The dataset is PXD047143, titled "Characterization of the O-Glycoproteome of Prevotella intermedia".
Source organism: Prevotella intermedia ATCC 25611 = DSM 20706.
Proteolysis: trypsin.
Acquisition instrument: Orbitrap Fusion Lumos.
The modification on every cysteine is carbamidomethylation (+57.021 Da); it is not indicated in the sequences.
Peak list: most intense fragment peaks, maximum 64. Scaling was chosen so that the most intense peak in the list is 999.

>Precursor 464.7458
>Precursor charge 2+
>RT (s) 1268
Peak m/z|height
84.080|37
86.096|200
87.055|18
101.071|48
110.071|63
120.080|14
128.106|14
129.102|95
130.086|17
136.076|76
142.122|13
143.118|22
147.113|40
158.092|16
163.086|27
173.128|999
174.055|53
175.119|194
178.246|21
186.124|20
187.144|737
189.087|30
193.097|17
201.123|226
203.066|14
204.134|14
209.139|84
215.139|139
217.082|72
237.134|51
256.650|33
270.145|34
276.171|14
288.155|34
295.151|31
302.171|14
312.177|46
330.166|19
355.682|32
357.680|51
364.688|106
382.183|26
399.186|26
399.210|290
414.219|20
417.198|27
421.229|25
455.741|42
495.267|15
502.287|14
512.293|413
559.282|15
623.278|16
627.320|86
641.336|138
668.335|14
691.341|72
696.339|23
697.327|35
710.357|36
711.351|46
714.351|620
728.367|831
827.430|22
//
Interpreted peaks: 147.11 (y1) | 627.32 (y6) | 714.35 (y7) | 357.68 (y7++) | 827.43 (y8) | 414.22 (y8++) | 215.14 (b2) | 302.17 (b3) | 129.10 (y1-H2O) | 130.09 (y1-NH3) | 201.12 (y2-NH3) | 696.34 (y7-H2O) | 697.33 (y7-NH3) | 187.14 (a2) | 455.74 (parent-H2O++) | 84.08 (imm(K-NH3)) | 86.10 (imm(L/I)) | 87.06 (imm(N)) | 110.07 (imm(H))
Assignment: TISHNGTAK [95%]
Mods: none
Elemental formula: C38H65N13O14
Calculated mass: 927.4774 Da
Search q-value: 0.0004
Residues whose order the peaks leave open: H4-A8